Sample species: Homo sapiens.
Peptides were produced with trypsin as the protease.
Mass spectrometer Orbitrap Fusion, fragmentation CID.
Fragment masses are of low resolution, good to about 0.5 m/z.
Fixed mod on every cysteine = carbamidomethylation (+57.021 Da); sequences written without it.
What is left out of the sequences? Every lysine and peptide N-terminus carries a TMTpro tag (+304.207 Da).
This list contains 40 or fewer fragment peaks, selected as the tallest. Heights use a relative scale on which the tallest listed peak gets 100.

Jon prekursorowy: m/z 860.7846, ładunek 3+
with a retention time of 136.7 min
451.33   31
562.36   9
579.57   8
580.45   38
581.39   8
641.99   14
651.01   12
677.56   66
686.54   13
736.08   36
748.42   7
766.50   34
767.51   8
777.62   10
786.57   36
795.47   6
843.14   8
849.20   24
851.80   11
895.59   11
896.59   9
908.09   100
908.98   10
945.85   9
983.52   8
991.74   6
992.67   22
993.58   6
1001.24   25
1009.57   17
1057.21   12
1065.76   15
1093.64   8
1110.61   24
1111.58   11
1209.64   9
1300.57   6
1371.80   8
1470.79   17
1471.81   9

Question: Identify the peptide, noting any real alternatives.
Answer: TFLETSTDTAVTNEWEK
ID confidence: 0.99

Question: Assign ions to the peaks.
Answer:
- 451.33: y1
- 580.45: y2
- 766.50: y3
- 895.59: y4
- 1009.57: y5
- 1110.61: y6
- 1209.64: y7
- 843.14: y12++
- 795.47: b4
- 983.52: b6
- 1300.57: b9
- 651.01: b9++
- 1371.80: b10
- 686.54: b10++
- 1470.79: b11
- 736.08: b11++
- 786.57: b12++
- 908.09: b14++
- 1001.24: b15++
- 1065.76: b16++
- 562.36: y2-H2O
- 748.42: y3-H2O
- 1093.64: y6-NH3
- 641.99: b9-H2O++
- 677.56: b10-H2O++
- 777.62: b12-H2O++ or b4-H2O
- 581.39: y2 13C
- 1111.58: y6 13C
- 1471.81: b11 13C